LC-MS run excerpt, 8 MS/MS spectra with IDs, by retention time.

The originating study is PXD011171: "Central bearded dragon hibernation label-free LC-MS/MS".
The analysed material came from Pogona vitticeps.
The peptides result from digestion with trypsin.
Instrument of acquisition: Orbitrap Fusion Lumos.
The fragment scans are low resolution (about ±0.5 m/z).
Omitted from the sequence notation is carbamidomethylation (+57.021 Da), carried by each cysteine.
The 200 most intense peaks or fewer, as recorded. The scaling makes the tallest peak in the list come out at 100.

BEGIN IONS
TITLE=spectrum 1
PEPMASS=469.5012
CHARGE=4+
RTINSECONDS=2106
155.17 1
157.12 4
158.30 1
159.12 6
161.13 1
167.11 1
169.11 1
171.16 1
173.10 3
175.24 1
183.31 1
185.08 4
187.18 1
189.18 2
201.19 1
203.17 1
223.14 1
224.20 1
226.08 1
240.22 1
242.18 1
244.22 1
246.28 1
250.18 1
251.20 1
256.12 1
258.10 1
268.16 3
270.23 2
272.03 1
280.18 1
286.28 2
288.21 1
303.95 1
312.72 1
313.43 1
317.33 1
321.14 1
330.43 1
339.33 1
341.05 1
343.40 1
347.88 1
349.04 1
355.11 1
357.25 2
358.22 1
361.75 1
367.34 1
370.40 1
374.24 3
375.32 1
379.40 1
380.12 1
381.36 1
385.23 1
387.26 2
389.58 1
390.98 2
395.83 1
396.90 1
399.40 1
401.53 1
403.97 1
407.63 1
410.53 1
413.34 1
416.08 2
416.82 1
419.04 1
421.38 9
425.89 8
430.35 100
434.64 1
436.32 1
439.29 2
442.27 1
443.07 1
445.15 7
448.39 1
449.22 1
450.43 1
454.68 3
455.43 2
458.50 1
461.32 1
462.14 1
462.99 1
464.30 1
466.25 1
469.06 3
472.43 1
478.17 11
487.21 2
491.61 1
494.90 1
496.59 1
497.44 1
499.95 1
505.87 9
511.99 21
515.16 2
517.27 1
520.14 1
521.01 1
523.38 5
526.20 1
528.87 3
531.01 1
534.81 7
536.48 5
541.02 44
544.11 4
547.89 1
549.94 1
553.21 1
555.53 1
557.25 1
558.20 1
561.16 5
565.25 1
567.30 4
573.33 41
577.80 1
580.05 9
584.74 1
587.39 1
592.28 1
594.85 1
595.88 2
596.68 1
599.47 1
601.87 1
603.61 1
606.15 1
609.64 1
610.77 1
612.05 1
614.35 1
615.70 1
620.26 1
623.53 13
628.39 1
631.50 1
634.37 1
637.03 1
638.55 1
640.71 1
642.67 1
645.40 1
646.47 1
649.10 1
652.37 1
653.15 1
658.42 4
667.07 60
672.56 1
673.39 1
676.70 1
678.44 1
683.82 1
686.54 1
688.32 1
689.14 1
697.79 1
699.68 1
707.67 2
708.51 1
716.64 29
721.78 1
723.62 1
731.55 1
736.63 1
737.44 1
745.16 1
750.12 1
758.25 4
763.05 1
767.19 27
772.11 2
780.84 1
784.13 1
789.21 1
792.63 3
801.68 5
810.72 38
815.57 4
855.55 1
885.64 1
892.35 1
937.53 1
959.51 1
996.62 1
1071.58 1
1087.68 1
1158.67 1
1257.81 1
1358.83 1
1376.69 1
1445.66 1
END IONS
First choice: SAPSTVSSSYKRHLGAAR
Reliability: 99%
Could also be: none
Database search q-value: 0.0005
Fragment matches: 157.12: y1-H2O, 159.12: b2, 357.25: y4-NH3, 374.24: y4, 375.32: y4 iso1, 445.15: y12+++, 478.17: y13+++, 505.87: y14-H2O+++, 511.99: y14+++, 536.48: y9++, 541.02: y15+++, 544.11: b16+++, 573.33: y16+++, 580.05: y10++, 623.53: y11++, 667.07: y12++, 716.64: y13++, 767.19: y14++, 810.72: y15++, 815.57: b16++

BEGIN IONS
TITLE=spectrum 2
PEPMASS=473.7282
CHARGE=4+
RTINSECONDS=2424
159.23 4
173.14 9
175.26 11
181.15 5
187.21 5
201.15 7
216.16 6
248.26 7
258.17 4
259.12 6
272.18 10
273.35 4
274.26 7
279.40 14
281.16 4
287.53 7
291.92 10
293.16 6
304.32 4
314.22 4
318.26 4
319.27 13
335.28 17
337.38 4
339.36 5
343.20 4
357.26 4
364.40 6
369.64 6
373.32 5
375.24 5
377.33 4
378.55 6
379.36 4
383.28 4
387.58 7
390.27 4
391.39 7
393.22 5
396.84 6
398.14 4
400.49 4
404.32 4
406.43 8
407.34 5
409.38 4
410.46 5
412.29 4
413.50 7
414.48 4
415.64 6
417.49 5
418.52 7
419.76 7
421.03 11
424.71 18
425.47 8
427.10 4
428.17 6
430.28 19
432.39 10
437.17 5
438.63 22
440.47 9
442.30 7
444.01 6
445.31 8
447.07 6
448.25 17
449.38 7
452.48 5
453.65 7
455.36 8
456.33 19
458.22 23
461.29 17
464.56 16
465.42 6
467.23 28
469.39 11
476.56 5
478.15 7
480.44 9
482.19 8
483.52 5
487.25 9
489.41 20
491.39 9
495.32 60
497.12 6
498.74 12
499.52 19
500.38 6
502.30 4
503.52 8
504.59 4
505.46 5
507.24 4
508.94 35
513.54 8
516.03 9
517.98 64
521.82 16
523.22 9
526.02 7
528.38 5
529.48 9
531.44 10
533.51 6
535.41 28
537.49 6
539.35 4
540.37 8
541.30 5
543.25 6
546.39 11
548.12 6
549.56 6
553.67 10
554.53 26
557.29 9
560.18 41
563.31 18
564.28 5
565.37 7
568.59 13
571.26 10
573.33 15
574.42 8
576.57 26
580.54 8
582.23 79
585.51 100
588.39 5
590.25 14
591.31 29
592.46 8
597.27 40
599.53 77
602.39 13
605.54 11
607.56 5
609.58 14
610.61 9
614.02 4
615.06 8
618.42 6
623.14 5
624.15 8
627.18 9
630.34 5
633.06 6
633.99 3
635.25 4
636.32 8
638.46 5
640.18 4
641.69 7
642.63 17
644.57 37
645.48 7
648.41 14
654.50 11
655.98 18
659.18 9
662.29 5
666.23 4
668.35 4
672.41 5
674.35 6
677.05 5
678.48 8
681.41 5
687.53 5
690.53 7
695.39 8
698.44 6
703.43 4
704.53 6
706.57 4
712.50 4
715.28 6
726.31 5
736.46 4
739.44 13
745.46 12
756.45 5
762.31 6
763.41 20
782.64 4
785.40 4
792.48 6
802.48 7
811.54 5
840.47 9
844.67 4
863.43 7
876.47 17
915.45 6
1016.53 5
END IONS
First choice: VSRELPGHTGYLSCCR
Reliability: 99%
Could also be: none
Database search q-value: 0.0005
Fragment matches: 175.26: y1, 187.21: b2, 335.28: y2, 489.41: b9++, 495.32: y3, 508.94: y8++, 517.98: b10++, 582.23: y4, 585.51: b5, 599.53: b11++, 654.50: y11++ or a6, 655.98: b12++, 695.39: y5, 739.44: b7, 840.47: y6-H2O, 876.47: b8, 915.45: y7

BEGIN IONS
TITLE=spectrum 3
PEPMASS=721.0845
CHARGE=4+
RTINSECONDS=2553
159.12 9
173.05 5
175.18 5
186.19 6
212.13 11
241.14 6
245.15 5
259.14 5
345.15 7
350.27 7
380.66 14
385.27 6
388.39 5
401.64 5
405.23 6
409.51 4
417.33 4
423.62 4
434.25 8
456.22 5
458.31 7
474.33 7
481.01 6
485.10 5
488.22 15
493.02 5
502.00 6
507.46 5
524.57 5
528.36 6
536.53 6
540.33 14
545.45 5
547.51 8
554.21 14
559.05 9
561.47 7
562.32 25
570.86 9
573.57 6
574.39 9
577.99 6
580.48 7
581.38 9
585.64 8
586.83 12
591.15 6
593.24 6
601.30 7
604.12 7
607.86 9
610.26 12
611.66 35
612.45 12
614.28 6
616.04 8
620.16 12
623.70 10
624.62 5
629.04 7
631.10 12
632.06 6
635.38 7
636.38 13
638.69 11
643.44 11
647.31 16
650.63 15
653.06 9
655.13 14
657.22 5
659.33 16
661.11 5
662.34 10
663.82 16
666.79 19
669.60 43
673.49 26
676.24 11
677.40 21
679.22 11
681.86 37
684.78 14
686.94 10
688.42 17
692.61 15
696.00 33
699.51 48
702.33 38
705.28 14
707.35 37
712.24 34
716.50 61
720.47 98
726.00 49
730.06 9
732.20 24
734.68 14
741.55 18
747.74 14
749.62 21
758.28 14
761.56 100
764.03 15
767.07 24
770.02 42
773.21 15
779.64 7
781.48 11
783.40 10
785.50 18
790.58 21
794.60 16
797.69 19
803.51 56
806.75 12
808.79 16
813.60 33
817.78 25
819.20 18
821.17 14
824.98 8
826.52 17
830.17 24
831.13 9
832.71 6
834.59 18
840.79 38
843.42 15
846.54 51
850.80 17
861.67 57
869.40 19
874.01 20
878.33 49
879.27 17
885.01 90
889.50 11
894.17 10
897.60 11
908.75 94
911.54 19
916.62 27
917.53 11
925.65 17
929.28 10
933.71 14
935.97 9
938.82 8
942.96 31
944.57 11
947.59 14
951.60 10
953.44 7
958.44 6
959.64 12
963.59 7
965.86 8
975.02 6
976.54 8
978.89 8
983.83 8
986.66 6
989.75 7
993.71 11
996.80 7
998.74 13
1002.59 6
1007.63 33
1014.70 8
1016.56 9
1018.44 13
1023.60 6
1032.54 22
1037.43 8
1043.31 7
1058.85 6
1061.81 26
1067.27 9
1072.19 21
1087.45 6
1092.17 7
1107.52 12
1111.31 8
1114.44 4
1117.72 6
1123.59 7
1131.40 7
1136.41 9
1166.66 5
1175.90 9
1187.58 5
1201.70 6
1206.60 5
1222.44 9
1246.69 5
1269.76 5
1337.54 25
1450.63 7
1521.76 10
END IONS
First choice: GTADETGKSGKQSIAIDDCTFHQCVR
Reliability: 99%
Could also be: none
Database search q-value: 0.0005
Fragment matches: 159.12: b2, 175.18: y1, 212.13: b3-H2O, 345.15: b4, 380.66: b8++, 434.25: y3, 456.22: b5-H2O, 554.21: b17+++ or y8++, 562.32: y4, 614.28: b7-H2O, 669.60: y10++, 699.51: y5, 716.50: b15++, 726.00: y11++, 761.56: y12++, 770.02: y20+++, 773.21: b16++, 803.51: y21+++, 817.78: y13++, 846.54: y6, 861.67: y14++, 885.01: y23+++, 908.75: y24+++, 925.65: y15++, 947.59: y7, 1018.44: b20++ or y17++, 1032.54: b11, 1061.81: y18++, 1092.17: b21++, 1107.52: y8, 1222.44: y9, 1337.54: y10, 1450.63: y11, 1521.76: y12

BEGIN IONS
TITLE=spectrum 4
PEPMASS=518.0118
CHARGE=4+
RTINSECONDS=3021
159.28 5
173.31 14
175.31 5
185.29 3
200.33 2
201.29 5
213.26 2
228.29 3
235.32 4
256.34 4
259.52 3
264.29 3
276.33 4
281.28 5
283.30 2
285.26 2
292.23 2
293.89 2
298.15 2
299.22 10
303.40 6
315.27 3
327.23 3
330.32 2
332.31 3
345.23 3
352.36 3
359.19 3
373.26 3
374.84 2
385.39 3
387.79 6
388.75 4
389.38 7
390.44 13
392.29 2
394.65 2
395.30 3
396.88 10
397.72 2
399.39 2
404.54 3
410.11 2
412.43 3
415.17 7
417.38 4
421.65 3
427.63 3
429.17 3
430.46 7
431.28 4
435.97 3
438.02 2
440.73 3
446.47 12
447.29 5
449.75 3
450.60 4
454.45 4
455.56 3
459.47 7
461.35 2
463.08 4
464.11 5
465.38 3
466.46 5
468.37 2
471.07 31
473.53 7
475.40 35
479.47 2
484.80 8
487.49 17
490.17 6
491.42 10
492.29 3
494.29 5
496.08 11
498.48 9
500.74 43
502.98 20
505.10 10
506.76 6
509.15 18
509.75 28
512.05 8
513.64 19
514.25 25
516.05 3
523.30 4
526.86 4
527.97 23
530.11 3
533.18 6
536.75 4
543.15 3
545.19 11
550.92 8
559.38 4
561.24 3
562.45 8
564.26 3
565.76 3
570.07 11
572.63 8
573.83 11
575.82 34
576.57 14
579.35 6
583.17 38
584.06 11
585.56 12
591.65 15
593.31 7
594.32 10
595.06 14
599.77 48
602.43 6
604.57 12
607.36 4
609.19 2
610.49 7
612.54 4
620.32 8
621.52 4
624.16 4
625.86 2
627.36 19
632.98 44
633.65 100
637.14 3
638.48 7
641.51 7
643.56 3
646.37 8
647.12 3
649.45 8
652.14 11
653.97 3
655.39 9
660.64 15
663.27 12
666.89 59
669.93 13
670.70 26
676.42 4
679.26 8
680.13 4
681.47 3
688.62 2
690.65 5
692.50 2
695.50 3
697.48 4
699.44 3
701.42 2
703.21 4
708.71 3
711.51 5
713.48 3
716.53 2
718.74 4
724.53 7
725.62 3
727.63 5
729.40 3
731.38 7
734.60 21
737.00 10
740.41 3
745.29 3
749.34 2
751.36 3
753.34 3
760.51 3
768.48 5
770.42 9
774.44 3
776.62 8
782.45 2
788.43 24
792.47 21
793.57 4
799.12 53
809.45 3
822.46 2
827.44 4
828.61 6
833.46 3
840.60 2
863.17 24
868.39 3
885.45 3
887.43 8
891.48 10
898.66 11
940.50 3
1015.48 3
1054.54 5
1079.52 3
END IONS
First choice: SKAEEWGVQYVETSAKTR
Reliability: 99%
Could also be: none
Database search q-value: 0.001
Fragment matches: 396.88: y7++, 446.47: y8++, 475.40: y4, 509.15: y13+++, 513.64: parent-H2O++++, 527.97: y9++, 545.19: b5, 562.45: y5, 663.27: y6, 669.93: y12++, 731.38: b6, 770.42: b7-H2O, 788.43: b7, 792.47: y7, 793.57: y7 iso1, 887.43: b8, 891.48: y8

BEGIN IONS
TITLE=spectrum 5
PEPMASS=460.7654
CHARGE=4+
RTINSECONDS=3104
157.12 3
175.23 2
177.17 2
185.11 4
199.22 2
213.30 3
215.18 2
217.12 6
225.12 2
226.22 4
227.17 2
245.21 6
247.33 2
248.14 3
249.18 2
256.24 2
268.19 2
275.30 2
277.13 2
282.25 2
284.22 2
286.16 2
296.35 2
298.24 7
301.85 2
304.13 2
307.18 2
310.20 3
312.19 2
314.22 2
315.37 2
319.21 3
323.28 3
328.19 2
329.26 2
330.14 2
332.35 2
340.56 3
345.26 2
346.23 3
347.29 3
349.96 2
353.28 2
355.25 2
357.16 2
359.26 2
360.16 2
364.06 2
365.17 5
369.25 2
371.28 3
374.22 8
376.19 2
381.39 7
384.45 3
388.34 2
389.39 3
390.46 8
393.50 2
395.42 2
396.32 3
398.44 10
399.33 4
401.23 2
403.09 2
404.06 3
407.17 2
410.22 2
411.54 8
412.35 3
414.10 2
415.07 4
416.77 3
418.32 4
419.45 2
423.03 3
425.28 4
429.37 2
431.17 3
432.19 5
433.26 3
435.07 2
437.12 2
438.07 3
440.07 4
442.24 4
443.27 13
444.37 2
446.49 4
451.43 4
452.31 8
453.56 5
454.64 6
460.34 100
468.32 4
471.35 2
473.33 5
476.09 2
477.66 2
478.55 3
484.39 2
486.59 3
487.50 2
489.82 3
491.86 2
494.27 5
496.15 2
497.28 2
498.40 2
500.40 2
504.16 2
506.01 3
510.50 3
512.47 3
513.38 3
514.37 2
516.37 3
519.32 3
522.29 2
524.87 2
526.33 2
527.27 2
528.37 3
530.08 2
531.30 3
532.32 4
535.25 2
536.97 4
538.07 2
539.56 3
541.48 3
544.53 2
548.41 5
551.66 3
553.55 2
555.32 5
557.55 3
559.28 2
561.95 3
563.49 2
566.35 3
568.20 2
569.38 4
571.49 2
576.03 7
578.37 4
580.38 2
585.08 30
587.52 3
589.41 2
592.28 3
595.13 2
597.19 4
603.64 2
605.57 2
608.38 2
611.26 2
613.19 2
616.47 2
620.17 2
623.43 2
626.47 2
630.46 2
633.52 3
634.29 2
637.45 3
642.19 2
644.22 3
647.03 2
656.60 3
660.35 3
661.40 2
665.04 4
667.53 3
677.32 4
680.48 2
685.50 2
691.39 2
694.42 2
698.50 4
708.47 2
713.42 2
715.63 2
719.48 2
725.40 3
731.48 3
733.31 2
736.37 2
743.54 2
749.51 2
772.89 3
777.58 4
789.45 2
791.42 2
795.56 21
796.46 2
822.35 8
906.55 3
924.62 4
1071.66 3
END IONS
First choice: IAILTCPFEPPKPKTK
Reliability: 99%
Could also be: none
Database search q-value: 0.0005
Fragment matches: 157.12: a2, 185.11: b2, 248.14: y2, 298.24: b3, 398.44: y7++, 443.27: y11+++, 473.33: y4, 585.08: y10++, 665.04: y11++, 680.48: y6-H2O, 698.50: y6, 795.56: y7, 796.46: y7 iso1, 924.62: y8, 1071.66: y9

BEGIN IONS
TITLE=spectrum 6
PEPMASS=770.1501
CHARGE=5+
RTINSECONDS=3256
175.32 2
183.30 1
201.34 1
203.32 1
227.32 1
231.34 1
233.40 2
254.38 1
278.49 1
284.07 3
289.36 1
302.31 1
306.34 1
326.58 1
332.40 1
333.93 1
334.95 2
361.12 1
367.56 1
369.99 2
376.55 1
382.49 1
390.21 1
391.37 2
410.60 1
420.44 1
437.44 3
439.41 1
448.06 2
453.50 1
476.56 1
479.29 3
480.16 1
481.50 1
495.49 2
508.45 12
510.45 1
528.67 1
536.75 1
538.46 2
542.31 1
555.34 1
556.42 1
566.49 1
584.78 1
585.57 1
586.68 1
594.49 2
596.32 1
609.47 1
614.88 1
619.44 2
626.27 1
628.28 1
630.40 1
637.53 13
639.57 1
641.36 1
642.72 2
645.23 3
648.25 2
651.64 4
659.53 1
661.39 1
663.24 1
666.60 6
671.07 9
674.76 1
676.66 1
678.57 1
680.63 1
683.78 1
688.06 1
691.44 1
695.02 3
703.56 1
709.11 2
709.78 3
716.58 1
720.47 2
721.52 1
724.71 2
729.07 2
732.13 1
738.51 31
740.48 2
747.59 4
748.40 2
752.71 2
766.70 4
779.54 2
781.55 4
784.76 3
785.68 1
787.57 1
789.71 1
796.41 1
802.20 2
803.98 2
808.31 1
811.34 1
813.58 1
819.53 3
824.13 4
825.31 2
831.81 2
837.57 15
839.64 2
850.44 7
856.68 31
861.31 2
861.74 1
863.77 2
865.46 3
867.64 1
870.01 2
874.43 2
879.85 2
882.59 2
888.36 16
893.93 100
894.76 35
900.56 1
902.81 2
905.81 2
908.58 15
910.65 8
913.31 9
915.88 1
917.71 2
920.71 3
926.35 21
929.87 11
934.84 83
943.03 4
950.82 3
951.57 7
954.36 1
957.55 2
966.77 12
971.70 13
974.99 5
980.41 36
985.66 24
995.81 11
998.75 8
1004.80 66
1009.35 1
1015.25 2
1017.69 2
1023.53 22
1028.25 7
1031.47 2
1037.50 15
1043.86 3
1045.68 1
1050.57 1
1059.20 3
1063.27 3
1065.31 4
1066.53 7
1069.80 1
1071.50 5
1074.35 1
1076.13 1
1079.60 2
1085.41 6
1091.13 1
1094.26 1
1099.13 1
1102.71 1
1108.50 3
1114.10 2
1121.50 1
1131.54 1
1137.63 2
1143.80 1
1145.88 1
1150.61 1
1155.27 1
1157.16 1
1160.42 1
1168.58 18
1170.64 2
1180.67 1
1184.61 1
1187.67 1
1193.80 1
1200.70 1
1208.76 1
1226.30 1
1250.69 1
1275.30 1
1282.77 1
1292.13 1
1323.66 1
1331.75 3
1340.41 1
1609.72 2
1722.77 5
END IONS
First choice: IPRQVGQDGCGYFEDRRPSANCDPYAVTEAMMR
Reliability: 99%
Could also be: none
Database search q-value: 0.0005
Fragment matches: 369.99: y6++, 437.44: y3, 448.06: b8++, 508.45: y4, 594.49: b5, 637.53: y5, 651.64: b6, 666.60: b12++, 738.51: y6, 819.53: y7-H2O, 837.57: y7, 893.93: y22+++ or b23+++, 908.58: y8, 926.35: b24+++, 951.57: b9, 1023.53: y26+++, 1037.50: b27+++, 1063.27: y18++, 1168.58: y10 or b11, 1722.77: b15

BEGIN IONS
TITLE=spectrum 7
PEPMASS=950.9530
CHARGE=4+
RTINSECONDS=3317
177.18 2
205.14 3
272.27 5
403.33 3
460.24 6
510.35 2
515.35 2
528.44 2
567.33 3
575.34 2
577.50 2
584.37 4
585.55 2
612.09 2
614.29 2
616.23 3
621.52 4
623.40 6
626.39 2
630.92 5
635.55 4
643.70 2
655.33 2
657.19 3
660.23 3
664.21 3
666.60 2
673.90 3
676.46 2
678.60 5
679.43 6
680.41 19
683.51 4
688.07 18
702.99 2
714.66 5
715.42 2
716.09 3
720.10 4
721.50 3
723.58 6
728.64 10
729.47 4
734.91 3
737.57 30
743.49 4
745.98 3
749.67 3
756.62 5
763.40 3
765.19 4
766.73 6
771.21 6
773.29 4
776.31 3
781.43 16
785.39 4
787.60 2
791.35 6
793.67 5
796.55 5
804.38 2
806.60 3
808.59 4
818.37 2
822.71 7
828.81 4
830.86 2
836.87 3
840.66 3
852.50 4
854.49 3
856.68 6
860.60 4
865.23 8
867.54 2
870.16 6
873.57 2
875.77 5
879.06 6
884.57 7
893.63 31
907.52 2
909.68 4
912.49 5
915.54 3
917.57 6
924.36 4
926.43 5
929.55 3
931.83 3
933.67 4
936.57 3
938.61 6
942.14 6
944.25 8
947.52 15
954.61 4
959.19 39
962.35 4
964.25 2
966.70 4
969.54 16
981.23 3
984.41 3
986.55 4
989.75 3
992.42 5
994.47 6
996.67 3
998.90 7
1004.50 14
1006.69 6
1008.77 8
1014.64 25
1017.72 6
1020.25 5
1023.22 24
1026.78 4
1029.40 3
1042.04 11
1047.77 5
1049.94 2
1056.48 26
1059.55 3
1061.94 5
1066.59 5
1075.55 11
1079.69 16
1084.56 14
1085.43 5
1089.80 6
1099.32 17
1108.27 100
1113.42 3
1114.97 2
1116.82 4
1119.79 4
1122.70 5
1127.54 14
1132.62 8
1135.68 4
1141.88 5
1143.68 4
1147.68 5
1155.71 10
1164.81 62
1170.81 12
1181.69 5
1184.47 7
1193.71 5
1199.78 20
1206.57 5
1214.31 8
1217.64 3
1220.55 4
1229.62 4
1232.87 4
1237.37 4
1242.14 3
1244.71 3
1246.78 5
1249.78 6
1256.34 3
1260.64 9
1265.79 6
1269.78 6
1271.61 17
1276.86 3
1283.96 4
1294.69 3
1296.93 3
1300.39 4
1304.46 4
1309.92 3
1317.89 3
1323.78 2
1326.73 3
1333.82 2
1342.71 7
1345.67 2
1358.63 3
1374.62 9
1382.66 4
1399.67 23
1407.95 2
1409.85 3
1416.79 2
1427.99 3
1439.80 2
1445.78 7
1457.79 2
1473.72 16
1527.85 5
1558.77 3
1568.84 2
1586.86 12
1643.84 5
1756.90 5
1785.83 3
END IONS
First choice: GFSEEQLRQGQNVIGLQMGSNKGASQSGMTGYGMPR
Reliability: 99%
Could also be: none
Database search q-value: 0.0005
Fragment matches: 177.18: a2, 205.14: b2, 272.27: y2, 460.24: y4, 623.40: y5, 680.41: y6, 688.07: b12++, 728.64: b13-H2O++, 737.57: b13++, 781.43: y7, 791.35: b7, 893.63: y18++, 912.49: y8, 947.52: b8, 959.19: y19++, 969.54: y9, 1004.50: y29+++, 1023.22: y20++, 1042.04: y30+++, 1056.48: y10, 1075.55: b9, 1079.69: y21++, 1084.56: y31+++, 1108.27: y22++, 1132.62: b10, 1155.71: y23-H2O++, 1164.81: y23++, 1170.81: y33+++, 1199.78: y34+++, 1214.31: y24++, 1260.64: b11, 1271.61: y12, 1342.71: y13, 1374.62: b12, 1399.67: y14, 1473.72: b13, 1527.85: y15, 1568.84: b14-H2O, 1586.86: b14, 1643.84: b15, 1756.90: b16, 1785.83: y18

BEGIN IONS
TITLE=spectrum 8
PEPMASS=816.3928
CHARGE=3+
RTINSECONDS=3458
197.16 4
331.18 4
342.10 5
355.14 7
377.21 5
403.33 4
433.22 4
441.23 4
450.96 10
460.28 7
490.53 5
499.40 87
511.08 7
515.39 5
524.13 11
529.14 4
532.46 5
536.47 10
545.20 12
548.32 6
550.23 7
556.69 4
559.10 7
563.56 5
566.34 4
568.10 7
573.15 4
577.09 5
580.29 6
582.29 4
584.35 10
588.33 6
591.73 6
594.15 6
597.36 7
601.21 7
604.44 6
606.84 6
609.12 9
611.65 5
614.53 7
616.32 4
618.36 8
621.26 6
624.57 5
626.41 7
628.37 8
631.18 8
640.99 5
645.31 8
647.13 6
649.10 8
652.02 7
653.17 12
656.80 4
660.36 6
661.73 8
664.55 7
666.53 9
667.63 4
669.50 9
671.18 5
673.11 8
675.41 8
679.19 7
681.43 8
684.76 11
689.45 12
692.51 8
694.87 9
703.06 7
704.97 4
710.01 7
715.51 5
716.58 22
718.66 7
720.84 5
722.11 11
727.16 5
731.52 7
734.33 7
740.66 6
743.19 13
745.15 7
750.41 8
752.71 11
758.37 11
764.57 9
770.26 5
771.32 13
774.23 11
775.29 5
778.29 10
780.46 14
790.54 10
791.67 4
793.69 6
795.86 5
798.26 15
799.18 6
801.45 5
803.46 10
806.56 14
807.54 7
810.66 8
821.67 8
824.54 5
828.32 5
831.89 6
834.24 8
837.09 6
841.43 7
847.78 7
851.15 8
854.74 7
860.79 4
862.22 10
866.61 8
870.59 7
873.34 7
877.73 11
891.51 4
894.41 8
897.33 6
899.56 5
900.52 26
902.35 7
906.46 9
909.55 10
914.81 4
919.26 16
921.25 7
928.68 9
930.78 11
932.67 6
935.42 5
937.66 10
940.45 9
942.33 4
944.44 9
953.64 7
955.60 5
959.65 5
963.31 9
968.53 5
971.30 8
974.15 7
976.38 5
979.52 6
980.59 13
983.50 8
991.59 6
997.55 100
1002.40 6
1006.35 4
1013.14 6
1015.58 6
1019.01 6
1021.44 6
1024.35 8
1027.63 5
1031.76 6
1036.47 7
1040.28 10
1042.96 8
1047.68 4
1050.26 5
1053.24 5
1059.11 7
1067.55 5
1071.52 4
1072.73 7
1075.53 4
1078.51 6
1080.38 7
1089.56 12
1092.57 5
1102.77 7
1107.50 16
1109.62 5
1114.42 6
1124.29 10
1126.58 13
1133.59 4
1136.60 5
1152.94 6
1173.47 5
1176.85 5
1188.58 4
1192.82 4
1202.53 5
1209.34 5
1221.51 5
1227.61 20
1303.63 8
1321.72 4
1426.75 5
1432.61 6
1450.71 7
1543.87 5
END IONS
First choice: FSCEPAGGLTSLTEPPNGPGFGVR
Reliability: 90%
Could also be: none
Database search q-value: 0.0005
Fragment matches: 331.18: y3, 450.96: y9++, 499.40: y10++, 524.13: b4, 621.26: b5, 689.45: y7, 774.23: b15++, 778.29: a8, 803.46: y8, 810.66: parent-H2O+++, 821.67: y16++, 900.52: y9, 997.55: y10, 1089.56: b11-H2O, 1107.50: b11, 1126.58: y11, 1227.61: y12, 1321.72: b13, 1450.71: b14